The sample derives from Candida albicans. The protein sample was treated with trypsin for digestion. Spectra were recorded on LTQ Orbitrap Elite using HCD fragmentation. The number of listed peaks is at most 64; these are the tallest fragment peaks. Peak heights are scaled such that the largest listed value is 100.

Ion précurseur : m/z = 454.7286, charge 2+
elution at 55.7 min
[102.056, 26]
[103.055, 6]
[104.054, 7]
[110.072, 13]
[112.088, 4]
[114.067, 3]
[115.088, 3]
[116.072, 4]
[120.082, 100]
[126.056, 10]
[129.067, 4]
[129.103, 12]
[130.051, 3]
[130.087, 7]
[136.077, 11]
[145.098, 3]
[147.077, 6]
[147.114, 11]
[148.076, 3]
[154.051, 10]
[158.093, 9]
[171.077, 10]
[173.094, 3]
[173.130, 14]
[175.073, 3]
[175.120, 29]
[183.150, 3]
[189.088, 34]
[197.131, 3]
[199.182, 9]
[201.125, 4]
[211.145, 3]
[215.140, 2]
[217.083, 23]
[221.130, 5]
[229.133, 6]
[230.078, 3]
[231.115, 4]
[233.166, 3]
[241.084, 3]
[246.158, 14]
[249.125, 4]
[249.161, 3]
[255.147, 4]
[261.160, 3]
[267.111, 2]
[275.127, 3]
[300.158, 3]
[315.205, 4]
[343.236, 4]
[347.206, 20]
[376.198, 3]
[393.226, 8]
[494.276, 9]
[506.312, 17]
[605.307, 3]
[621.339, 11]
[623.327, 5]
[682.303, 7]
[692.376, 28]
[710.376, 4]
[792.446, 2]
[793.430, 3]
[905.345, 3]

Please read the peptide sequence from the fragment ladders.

The precursor m/z of 454.7286 at charge 2+ translates to a neutral mass of 907.443 Da.

The y ladder begins at 19.018 (water plus a proton) and is read from the C-terminus:
y1 175.120: +156.102 = R
y2 246.158: +71.038 = A
y3 393.226: +147.068 = F
y4 506.312: +113.086 = L/I
y5 621.339: +115.027 = D
y6 692.376: +71.037 = A
From the last y ion to the intact peptide (MH+): 216.07 = a mass that would fit D + T, or E + S

That gives [216.07 Da]ADLFAR; these steps do not settle the rest. L is written for L/I.

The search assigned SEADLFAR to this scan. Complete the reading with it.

SE weighs 216.075, for the gap of 216.07.
Total: 907.440 Da calculated, 907.443 Da from the precursor.

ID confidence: high, 99%
Fragment annotation:
imm E 102.056
imm R-NH3 112.088
imm F 120.082
y1-NH3 158.093
y1 175.120
a2 189.088
b2 217.083
y2-NH3 229.133
internal LF-CO 233.166
y2 246.158
internal LF 261.160
internal ADL 300.158
y3-NH3 376.198
y3 393.226
y4 506.312
y5 621.339
y6 692.376